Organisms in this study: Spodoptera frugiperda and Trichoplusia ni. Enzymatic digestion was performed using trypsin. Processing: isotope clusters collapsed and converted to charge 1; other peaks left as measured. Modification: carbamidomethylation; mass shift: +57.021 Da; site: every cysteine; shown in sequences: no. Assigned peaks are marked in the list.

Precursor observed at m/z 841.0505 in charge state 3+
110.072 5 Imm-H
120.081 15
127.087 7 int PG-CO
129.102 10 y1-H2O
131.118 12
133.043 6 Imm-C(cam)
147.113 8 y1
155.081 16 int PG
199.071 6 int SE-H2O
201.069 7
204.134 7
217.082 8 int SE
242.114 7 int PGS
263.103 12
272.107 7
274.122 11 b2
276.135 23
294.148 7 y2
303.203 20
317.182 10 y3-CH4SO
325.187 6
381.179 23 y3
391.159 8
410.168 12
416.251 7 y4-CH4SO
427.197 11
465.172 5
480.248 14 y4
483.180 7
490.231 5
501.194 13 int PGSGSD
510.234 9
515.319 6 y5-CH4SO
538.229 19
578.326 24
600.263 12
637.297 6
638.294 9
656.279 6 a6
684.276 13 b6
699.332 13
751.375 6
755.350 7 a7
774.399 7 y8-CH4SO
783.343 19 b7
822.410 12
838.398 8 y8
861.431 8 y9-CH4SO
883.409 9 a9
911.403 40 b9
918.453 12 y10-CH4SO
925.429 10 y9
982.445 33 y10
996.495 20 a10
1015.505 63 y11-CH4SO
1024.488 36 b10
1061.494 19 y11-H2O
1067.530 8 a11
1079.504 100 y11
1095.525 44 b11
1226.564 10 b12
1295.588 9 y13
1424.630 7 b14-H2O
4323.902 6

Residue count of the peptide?
The peptide is 25 residues long.

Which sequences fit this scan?
  LCSGEHVGALAMSEPGSGSDVVSM(ox)K, probability 99%

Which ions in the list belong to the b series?
b2, b6, b7, b9, b10, b11 and b12.